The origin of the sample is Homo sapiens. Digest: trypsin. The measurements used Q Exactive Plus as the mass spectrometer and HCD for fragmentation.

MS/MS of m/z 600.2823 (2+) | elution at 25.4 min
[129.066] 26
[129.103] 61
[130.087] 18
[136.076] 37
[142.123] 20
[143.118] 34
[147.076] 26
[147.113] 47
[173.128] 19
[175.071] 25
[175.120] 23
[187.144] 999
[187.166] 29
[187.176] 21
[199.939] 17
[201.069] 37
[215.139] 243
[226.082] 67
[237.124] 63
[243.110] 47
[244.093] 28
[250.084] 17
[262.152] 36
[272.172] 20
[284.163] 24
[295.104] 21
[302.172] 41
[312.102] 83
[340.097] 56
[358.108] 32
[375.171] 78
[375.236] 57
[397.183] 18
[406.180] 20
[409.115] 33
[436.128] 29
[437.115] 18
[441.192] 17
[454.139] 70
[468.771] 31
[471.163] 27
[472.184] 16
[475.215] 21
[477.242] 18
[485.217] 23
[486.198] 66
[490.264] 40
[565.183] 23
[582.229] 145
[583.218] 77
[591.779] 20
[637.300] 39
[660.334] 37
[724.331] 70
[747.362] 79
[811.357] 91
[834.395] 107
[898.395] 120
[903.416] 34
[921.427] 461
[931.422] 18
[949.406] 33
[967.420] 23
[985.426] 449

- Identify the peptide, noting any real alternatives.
  TLSSSSM[+15.9949]DLSR [very high, 99%]

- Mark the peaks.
  175.12 (y1), 262.15 (y2), 375.24 (y3), 490.26 (y4), 637.30 (y5), 724.33 (y6), 811.36 (y7), 898.40 (y8), 985.43 (y9), 215.14 (b2), 302.17 (b3), 660.33 (y6-CH4SO), 747.36 (y7-CH4SO), 397.18 (y7-H2O(2+)), 834.40 (y8-CH4SO), 441.19 (y8-NH3(2+)), 921.43 (y9-CH4SO), 967.42 (y9-H2O), 284.16 (b3-H2O), 187.14 (a2), 147.08 (internal SS-CO), 175.07 (internal SS)